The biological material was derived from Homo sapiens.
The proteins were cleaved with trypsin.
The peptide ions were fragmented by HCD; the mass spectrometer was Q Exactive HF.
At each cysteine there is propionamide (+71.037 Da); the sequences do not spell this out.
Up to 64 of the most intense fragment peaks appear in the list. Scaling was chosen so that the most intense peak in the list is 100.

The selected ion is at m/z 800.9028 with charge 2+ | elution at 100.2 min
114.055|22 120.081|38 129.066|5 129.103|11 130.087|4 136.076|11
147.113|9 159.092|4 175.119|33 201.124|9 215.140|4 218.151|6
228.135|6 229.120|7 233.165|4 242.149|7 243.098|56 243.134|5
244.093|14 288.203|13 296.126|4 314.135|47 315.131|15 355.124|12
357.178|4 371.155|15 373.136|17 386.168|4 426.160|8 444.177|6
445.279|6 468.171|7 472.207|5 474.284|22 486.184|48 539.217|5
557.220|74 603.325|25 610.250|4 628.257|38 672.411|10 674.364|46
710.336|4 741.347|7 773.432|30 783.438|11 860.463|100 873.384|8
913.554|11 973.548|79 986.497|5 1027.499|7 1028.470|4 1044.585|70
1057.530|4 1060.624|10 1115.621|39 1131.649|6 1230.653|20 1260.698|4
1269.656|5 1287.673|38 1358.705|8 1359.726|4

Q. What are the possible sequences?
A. [+42.0106]-AEAGDAALSVAEWLR 0.99

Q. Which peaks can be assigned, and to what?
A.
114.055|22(b1) 120.081|38(none) 129.066|5(int. AG) 129.103|11(none) 130.087|4(none) 136.076|11(none)
147.113|9(none) 159.092|4(immonium W) 175.119|33(y1) 201.124|9(int. LS) 215.140|4(none) 218.151|6(none)
228.135|6(none) 229.120|7(none) 233.165|4(none) 242.149|7(none) 243.098|56(b2) 243.134|5(none)
244.093|14(int. AGD) 288.203|13(y2) 296.126|4(b3-H2O) 314.135|47(b3) 315.131|15(int. AGDA) 355.124|12(none)
357.178|4(none) 371.155|15(b4) 373.136|17(int. EAGD) 386.168|4(none) 426.160|8(none) 444.177|6(none)
445.279|6(none) 468.171|7(b5-H2O) 472.207|5(none) 474.284|22(y3) 486.184|48(b5) 539.217|5(none)
557.220|74(b6) 603.325|25(y4) 610.250|4(b7-H2O) 628.257|38(b7) 672.411|10(none) 674.364|46(y5)
710.336|4(none) 741.347|7(b8) 773.432|30(y6) 783.438|11(none) 860.463|100(y7) 873.384|8(none)
913.554|11(none) 973.548|79(y8) 986.497|5(none) 1027.499|7(none) 1028.470|4(none) 1044.585|70(y9)
1057.530|4(none) 1060.624|10(none) 1115.621|39(y10) 1131.649|6(none) 1230.653|20(y11) 1260.698|4(none)
1269.656|5(y12-H2O) 1287.673|38(y12) 1358.705|8(y13) 1359.726|4(none)